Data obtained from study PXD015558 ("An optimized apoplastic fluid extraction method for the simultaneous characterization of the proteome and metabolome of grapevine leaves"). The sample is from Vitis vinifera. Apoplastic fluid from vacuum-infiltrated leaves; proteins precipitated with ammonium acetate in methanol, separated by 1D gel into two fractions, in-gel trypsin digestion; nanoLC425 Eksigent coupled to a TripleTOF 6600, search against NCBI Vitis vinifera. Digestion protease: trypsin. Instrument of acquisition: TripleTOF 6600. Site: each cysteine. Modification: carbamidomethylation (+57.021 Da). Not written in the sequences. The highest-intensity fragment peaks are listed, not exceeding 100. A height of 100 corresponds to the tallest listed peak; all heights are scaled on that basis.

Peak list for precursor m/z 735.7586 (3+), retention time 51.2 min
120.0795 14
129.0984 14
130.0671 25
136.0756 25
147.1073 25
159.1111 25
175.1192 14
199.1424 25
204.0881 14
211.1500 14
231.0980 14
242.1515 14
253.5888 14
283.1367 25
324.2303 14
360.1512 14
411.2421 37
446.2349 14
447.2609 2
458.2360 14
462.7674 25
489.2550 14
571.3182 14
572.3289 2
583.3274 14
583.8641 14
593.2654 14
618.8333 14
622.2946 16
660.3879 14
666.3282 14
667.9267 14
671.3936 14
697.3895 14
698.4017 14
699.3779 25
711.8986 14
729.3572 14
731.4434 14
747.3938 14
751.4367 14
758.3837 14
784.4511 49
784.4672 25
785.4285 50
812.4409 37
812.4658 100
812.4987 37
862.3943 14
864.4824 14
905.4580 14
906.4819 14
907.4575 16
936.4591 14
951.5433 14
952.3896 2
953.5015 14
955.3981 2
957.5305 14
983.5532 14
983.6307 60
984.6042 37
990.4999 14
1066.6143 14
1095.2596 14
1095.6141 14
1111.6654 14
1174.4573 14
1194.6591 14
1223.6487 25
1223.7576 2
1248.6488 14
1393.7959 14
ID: DRVSIQLPGQQPLLITEVAK (confidence 90%)
Modifications: none; Chemical formula: C98H169N27O30; Theoretical neutral mass: 2204.2529 Da; Mass error: +0.5 ppm; Explained intensity: 29%; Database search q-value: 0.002
Fragment ions: 129.0984 y1-H2O+ | 147.1073 y1+ | 159.1111 y3++ | 283.1367 int. PGQ | 324.2303 int. PLL | 458.2360 b4+ | 571.3182 b5+ | 572.3289 b5+ iso1 | 660.3879 y6+ | 697.3895 y13++ | 699.3779 b6+ | 784.4672 a7+ | 812.4658 b7+ | 983.6307 y9+ | 1111.6654 y10+ | 1393.7959 y13+